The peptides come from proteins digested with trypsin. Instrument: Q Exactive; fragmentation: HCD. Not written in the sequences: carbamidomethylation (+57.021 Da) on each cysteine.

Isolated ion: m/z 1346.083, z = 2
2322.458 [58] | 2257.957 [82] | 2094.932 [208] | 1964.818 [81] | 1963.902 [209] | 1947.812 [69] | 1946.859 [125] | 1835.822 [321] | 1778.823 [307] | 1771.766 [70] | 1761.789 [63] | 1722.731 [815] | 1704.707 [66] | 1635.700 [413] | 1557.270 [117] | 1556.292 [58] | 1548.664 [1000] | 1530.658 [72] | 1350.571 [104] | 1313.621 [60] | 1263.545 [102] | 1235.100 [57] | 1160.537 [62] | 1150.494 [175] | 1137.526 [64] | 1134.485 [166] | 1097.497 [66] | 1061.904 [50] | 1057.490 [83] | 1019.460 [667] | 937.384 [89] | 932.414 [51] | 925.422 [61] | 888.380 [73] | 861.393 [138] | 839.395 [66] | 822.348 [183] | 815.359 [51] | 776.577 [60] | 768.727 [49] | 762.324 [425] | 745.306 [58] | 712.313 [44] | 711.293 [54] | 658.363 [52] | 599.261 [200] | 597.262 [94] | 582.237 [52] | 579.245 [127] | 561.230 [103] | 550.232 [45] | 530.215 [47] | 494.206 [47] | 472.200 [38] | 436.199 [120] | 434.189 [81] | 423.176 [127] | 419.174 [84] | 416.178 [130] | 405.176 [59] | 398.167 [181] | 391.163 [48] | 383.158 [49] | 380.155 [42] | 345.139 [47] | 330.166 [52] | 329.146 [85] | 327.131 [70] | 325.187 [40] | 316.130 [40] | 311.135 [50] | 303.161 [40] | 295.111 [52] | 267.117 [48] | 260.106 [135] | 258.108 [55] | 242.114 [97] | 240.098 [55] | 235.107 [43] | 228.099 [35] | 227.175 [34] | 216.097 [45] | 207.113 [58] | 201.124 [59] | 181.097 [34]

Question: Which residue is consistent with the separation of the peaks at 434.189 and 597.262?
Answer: Observed 163.073, residue mass 163.063, matched to tyrosine (Y).

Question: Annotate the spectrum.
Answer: {"201.124": "int LS", "207.113": "int AY-28", "235.107": "int AY", "260.106": "int MQ", "267.117": "int YM-28", "295.111": "int YM", "345.139": "b4-18", "416.178": "b5-18", "419.174": "y3-17", "434.189": "b5", "436.199": "y3", "494.206": "int AYMQ", "579.245": "b6-18", "582.237": "y4-17", "597.262": "b6", "599.261": "y4", "745.306": "y5-17", "762.324": "y5", "861.393": "y6", "932.414": "y7", "1019.460": "y8", "1134.485": "y9", "1263.545": "y10", "1350.571": "y11", "1530.658": "y13-18", "1548.664": "y13", "1635.700": "y14", "1704.707": "y15-18", "1722.731": "y15", "1835.822": "y16", "1946.859": "y17-17", "1963.902": "y17", "2094.932": "y18", "2257.957": "y19"}

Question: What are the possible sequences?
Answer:
1. SSSTAYMQLSSPTSEDSAVYYCTR	high

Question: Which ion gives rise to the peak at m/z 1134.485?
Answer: m/z 1134.485 is identified as y9, representing the last 9 residues (DSAVYYCTR), charge 1+.

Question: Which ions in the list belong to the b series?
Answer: b5 and b6.